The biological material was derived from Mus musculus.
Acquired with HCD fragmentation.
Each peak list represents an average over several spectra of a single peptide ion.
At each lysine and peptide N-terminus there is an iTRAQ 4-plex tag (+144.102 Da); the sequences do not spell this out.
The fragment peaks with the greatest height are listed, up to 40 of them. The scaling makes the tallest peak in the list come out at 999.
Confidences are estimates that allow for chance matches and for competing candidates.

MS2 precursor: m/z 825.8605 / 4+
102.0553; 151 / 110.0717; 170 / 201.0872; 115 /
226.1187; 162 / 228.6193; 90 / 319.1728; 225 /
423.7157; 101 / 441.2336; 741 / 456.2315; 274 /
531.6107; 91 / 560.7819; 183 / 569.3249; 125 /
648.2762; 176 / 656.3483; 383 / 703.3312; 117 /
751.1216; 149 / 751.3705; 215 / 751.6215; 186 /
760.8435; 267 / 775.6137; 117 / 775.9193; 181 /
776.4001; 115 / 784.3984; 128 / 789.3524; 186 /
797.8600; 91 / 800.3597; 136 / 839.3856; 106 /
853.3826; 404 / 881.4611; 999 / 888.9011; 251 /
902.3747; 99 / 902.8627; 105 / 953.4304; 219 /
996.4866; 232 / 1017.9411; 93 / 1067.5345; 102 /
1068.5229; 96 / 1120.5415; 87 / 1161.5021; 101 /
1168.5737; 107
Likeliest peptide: EMQDKAESES[+79.9663]DGQAEETADPQSLHSGR
Match confidence: uncertain, 55%
Alternatives: EMQDKAES[+79.9663]ESDGQAEETADPQSLHSGR [uncertain, 40%]
The peaks do not settle the modification site.
Protein match: Eukaryotic translation initiation factor 4 gamma 3 (Eif4g3, Q80XI3)
What each peak is, taking the likeliest candidate: 102.0553 [imm(E)], 110.0717 [imm(H)], 201.0872 [internal-AE], 226.1187 [internal-PQ], 228.6193 [y4++], 319.1728 [y3], 441.2336 [y8++], 456.2315 [y4], 560.7819 [b7++], 648.2762 [b4], 656.3483 [y6], 703.3312 [b10-H3PO4++], 760.8435 [b11-H3PO4++], 789.3524 [b12-H3PO4++], 853.3826 [b13-H3PO4++], 881.4611 [y8], 888.9011 [b14-H3PO4++], 902.3747 [b13++], 902.8627 [b13++ 13C], 953.4304 [b15-H3PO4++], 996.4866 [y9], 1017.9411 [b16-H3PO4++], 1067.5345 [y10], 1068.5229 [y10 13C], 1161.5021 [b19-H3PO4++], 1168.5737 [y11]